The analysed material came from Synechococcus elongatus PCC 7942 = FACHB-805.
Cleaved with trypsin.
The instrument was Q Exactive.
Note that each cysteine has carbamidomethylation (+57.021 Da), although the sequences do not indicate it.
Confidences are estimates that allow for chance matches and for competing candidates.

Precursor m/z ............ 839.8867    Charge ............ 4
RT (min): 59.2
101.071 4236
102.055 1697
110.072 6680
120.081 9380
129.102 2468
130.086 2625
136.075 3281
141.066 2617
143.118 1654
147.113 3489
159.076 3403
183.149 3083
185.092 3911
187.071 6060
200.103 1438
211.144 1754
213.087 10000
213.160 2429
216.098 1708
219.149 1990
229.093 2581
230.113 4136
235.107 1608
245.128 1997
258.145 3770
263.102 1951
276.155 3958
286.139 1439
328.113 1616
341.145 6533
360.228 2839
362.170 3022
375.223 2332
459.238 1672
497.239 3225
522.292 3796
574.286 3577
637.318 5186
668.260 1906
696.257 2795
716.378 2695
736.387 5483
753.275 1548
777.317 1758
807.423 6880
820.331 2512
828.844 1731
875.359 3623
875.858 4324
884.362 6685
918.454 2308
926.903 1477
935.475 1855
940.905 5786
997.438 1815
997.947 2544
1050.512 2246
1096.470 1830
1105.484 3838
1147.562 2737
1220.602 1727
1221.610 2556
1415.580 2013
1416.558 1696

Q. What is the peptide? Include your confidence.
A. GEAEDGHGFEGTLDHSQLLTDPDQAVDFVEK, almost certain, 99%

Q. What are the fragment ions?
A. int DP at 213.09; F immonium at 120.08; y7 at 807.42; b17++ at 884.36; H immonium at 110.07; int PDQ at 341.15; b2 at 187.07; b18++ at 940.91; y6 at 736.39; y5 at 637.32; b17-NH3++ at 875.86; Q immonium at 101.07; a3 at 230.11; y2 at 276.16; int DP-CO at 185.09; b21++ at 1105.48; y4 at 522.29; y2-H2O at 258.15; b17-H2O++ at 875.36; y10++ at 574.29; y1 at 147.11; a2 at 159.08; int VDF at 362.17; b7 at 696.26; y10 at 1147.56; y1-NH3 at 130.09; b19++ isotope at 997.95; b16++ at 820.33; y1-H2O at 129.10; y3 at 375.22; y8-NH3 at 918.45; y9 at 1050.51; b14 at 1415.58; int DF at 263.10; a7 at 668.26; y8 at 935.48; b21-H2O++ at 1096.47; b19++ at 997.44; int SQ at 216.10; E immonium at 102.06; y8-H2O++ at 459.24; int DPD at 328.11; int DF-CO at 235.11; b8 at 753.28; int AVD at 286.14; int QA at 200.10

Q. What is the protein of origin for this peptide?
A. Fructose-1,6-bisphosphate aldolase (cbbA, Q8VW88), residues 154 to 184.

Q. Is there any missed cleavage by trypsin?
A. No.

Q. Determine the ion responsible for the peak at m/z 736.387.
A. m/z 736.387 is identified as y6, representing the last 6 residues (VDFVEK), charge 1+.